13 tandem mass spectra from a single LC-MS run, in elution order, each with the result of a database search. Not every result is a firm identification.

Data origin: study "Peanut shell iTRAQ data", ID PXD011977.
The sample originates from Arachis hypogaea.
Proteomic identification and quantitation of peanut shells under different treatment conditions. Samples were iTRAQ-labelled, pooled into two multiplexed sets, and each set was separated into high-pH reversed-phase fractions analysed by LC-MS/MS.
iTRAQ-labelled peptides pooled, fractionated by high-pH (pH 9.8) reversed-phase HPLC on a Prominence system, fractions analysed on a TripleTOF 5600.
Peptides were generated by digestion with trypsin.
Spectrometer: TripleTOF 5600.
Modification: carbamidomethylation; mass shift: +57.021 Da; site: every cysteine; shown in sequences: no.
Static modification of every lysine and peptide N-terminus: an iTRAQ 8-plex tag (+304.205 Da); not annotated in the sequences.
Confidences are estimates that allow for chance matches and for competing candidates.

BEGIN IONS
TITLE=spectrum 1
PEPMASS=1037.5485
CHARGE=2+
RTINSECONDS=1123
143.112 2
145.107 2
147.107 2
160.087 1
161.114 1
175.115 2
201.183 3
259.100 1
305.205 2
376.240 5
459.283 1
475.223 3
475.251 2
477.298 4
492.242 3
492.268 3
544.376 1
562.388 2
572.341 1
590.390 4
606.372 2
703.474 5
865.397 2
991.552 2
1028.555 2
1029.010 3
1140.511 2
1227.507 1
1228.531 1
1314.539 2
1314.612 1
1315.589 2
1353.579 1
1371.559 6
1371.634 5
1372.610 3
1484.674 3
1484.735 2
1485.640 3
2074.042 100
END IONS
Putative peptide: ATLIGSSTSSCNVPGYR [high]
Interpreted peaks:
865.397,y7
1140.511,y10
1484.674,y14
477.298,b2
590.390,b3
703.474,b4
475.223,y4-NH3
1353.579,y13-H2O
459.283,b2-H2O
562.388,a3
1029.010,precursor-NH3 2+

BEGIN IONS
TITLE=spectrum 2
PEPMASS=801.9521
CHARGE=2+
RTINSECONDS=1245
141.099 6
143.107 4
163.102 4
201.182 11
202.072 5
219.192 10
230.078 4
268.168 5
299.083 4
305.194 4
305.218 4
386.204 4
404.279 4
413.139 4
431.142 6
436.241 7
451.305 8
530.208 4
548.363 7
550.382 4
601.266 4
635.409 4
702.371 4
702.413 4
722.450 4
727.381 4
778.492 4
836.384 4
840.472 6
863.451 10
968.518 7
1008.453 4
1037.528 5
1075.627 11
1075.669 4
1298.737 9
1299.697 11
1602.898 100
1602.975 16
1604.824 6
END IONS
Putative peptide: MGFSLQSPK [high]
Interpreted peaks:
548.363,y2
635.409,y3
727.381,b4
840.472,b5
968.518,b6
1037.528,b7-H2O
305.218,cleaved tag

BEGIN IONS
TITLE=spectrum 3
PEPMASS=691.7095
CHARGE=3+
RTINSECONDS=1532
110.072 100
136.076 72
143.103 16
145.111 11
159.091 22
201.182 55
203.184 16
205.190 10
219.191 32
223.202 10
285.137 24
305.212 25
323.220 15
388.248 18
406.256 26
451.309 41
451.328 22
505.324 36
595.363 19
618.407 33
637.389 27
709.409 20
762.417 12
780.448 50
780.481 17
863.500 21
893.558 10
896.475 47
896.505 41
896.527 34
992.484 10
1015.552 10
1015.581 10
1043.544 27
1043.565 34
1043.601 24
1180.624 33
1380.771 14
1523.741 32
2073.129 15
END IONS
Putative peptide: TVLYDFHIANSGK [very high]
Interpreted peaks:
451.309,y1
595.363,y3
709.409,y4
780.448,y5
406.256,b1
505.324,b2
618.407,b3
896.505,b5
1043.565,b6
1180.624,b7
2073.129,precursor
110.072,H immonium
136.076,Y immonium
305.212,cleaved tag

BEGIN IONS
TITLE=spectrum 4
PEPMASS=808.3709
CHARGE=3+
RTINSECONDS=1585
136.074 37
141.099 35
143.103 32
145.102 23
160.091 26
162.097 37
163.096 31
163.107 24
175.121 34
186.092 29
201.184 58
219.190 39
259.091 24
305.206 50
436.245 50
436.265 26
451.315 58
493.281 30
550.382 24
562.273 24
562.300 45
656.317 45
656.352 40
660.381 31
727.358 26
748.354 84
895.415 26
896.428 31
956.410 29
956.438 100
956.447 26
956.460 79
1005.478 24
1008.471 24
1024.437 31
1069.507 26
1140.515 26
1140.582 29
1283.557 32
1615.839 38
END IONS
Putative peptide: MGYANDLAGSDEFGEGSAATR [high]
Interpreted peaks:
175.121,y1
562.300,y6
748.354,y8
895.415,y9
1283.557,y13
436.245,b1
493.281,b2
656.352,b3
956.447,b6
1140.582,b8
136.074,Y immonium

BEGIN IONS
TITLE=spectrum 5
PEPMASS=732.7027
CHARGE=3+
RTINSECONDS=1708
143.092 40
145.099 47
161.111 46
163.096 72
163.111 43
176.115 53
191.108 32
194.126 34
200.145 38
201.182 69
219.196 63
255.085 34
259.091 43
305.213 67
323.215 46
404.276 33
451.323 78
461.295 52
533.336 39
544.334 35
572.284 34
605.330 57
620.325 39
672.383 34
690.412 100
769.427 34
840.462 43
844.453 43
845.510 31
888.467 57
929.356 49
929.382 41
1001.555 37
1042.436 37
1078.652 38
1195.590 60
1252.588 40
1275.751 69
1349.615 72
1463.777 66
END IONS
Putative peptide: WNPGEIPEEAPPDSVVR [high]
Interpreted peaks:
672.383,y6
769.427,y7
840.462,y8
1195.590,y11
605.330,b2
888.467,b5
1001.555,b6
305.213,cleaved tag

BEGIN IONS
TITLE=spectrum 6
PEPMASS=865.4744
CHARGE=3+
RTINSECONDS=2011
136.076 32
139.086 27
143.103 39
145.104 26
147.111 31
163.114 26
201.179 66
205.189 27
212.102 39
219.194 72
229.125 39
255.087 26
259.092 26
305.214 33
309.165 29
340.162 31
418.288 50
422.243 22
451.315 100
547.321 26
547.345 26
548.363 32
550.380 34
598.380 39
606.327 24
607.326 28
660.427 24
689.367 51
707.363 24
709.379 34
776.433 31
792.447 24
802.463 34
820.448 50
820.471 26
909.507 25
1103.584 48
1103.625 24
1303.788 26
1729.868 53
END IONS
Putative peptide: LELENAEVPASDLSLEEK [high]
Interpreted peaks:
451.315,y1
909.507,y5
547.345,b2
660.427,b3
1103.584,b7

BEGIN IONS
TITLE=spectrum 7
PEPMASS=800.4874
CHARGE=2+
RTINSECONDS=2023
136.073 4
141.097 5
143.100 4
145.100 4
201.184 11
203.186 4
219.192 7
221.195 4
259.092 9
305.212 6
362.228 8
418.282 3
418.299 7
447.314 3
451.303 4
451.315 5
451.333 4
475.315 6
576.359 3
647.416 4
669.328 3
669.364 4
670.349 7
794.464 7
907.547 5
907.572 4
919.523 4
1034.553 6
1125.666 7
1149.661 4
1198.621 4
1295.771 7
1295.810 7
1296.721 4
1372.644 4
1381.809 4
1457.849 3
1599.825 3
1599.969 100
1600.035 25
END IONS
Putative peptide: GITAFIIEK [high]
Interpreted peaks:
451.315,y1
1125.666,y7
362.228,b1
475.315,b2
576.359,b3
794.464,b5
907.547,b6
1149.661,b8
447.314,a2
1599.969,precursor
305.212,cleaved tag

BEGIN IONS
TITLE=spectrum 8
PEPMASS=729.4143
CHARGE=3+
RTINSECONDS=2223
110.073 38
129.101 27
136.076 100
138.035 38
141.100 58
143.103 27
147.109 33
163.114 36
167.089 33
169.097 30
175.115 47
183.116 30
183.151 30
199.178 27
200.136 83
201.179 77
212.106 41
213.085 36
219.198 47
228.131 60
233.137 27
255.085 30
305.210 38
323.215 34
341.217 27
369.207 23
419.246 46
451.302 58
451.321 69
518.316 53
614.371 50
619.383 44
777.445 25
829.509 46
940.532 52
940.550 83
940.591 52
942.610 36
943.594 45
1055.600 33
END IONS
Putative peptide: NVTPILPAVEAYYK [very high]
Interpreted peaks:
451.321,y1
614.371,y2
777.445,y3
518.316,b2
619.383,b3
829.509,b5
942.610,b6
136.076,Y immonium
305.210,cleaved tag

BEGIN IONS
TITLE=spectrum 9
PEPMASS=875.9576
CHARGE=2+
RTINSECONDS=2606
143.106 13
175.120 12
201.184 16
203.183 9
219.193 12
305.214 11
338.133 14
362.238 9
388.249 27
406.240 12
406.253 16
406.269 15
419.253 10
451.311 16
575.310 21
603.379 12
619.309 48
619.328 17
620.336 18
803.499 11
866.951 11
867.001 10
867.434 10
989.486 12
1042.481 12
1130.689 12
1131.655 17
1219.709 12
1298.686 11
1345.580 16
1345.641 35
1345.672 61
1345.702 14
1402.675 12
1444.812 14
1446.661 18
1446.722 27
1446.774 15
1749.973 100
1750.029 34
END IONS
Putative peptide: TPGSDIWDLTWR [low]
Interpreted peaks:
175.120,y1
1345.641,y11
406.253,b1
866.951,precursor-H2O 2+
867.434,precursor-NH3 2+
305.214,cleaved tag

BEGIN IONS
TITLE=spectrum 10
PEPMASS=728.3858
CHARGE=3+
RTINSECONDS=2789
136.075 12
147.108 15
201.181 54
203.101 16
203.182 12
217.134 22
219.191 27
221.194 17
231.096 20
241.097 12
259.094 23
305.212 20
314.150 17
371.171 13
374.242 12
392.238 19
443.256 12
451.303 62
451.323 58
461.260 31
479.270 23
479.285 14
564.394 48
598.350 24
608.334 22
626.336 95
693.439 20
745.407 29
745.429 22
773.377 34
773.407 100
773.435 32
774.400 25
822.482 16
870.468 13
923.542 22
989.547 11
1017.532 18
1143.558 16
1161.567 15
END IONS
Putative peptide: SSFFPFSGVTEELK [very high]
Interpreted peaks:
451.323,y1
564.394,y2
693.439,y3
822.482,y4
923.542,y5
392.238,b1
479.270,b2
626.336,b3
773.407,b4
870.468,b5
1017.532,b6
1161.567,b8
461.260,b2-H2O
608.334,b3-H2O
1143.558,b8-H2O
598.350,a3
203.101,internal-TE-CO
231.096,internal-TE
305.212,cleaved tag

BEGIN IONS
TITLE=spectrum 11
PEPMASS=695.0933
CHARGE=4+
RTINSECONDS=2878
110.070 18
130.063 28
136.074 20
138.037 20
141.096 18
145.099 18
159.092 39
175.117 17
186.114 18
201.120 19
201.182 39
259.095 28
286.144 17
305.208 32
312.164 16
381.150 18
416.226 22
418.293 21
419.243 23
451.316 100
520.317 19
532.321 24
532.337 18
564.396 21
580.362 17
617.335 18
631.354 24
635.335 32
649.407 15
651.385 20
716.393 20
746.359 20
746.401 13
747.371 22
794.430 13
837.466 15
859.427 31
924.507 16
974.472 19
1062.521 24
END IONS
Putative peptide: GWSVPSDSNFNPFNSWAEK [high]
Interpreted peaks:
451.316,y1
580.362,y2
837.466,y4
419.243,y4 2+
924.507,y5
635.335,b3
617.335,b3-H2O
716.393,b4-H2O
520.317,a2
159.092,W immonium

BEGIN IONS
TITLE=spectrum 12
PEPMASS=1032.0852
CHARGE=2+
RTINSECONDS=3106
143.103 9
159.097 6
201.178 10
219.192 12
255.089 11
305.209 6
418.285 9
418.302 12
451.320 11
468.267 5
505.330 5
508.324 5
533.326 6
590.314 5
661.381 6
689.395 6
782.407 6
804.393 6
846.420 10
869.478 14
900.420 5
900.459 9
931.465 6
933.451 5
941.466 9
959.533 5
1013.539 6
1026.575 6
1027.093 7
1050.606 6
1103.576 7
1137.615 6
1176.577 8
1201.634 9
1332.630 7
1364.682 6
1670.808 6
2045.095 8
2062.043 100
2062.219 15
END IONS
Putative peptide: LDQLIYIPLPDESSR [high]
Interpreted peaks:
900.459,y8
1013.539,y9
1176.577,y10
418.302,b1
533.326,b2
661.381,b3
1050.606,b6
505.330,a2

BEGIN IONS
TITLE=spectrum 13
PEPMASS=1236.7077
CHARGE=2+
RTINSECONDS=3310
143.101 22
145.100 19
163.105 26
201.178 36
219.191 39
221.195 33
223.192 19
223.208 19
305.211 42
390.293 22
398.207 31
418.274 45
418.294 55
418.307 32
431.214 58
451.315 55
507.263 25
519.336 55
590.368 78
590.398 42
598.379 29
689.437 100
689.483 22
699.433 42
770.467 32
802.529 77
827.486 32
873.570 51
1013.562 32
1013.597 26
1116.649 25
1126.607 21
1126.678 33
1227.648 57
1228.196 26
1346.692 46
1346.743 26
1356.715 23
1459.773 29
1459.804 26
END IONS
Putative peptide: ITAVLANEDDIWGATFK [very high]
Interpreted peaks:
451.315,y1
598.379,y2
699.433,y3
770.467,y4
827.486,y5
1013.562,y6
1126.678,y7
1356.715,y9
418.294,b1
519.336,b2
590.368,b3
689.437,b4
802.529,b5
873.570,b6
1116.649,b8
1346.692,b10
1459.804,b11
390.293,a1
1227.648,precursor-H2O 2+
305.211,cleaved tag